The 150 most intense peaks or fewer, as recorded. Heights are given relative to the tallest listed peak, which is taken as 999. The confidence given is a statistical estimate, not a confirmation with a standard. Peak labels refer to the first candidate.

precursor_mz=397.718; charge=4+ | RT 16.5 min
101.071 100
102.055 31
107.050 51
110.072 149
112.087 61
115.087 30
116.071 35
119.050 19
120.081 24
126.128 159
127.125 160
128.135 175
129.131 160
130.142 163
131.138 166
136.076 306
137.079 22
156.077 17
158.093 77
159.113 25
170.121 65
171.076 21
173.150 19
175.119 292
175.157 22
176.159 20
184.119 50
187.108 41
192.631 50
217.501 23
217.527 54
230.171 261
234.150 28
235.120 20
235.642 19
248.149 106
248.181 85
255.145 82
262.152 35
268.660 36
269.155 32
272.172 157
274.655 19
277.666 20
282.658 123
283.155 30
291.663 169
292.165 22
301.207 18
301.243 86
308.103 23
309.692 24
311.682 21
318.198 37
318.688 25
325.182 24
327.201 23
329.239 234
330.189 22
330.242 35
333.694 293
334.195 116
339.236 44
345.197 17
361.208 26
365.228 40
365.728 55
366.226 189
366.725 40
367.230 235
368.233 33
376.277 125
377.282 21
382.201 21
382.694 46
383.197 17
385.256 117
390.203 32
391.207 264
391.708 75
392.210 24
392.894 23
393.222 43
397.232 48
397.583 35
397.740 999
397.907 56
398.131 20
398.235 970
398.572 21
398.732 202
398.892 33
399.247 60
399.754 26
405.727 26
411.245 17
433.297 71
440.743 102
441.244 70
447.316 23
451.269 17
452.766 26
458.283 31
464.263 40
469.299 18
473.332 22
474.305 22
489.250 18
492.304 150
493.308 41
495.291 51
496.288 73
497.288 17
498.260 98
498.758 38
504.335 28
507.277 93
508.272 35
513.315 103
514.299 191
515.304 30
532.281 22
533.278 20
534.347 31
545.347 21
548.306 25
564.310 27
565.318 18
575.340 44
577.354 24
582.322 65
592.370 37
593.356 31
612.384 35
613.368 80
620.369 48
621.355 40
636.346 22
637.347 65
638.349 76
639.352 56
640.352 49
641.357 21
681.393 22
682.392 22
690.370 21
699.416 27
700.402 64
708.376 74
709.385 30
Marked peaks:
175.119  y1
272.172  y2
333.694  y5++
391.207  y6++
440.743  y7++
498.260  y8++
329.239  b1
492.304  b2
593.356  b3
708.376  b4
158.093  y1-NH3
255.145  y2-NH3
411.245  y3-NH3
548.306  y4-NH3
274.655  y4-NH3++
325.182  y5-NH3++
382.201  y6-H2O++
382.694  y6-NH3++
489.250  y8-H2O++
575.340  b3-H2O
690.370  b4-H2O
301.243  a1
110.072  imm(H)
112.087  imm(R-NH3)
136.076  imm(Y)
230.171  cleaved tag
126.128  tag reporter
127.125  tag reporter
128.135  tag reporter
129.131  tag reporter
130.142  tag reporter
131.138  tag reporter
137.079  imm(Y) M+1
330.242  b1 M+1
334.195  y5++ M+1
383.197  y6-NH3++ M+1
391.708  y6++ M+1
392.210  y6++ M+2
441.244  y7++ M+1
493.308  b2 M+1
498.758  y8++ M+1
709.385  b4 M+1
Best candidate: (tmt)-VYTDVN(deam)THRPR, near certain
Mods: a TMT 6/10/11-plex tag on the N-terminus and deamidation on N6; Calculated monoisotopic mass: 1586.8368 Da; Explained intensity: 39%; Backbone bonds with an ion: 8 of 10; Precursor neutral mass: 1586.843 Da

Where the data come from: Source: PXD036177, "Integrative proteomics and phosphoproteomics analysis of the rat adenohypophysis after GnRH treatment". The biological source of the sample is Rattus norvegicus. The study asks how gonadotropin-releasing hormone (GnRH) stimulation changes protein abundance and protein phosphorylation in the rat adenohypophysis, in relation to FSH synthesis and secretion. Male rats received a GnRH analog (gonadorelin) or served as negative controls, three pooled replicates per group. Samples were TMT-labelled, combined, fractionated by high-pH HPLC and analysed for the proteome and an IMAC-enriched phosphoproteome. Experimental condition: material: adenohypophysis; multiplexed conditions: negative control and GnRH (gonadorelin) treated. Digestion protease: trypsin. Measured on Q Exactive HF (HCD).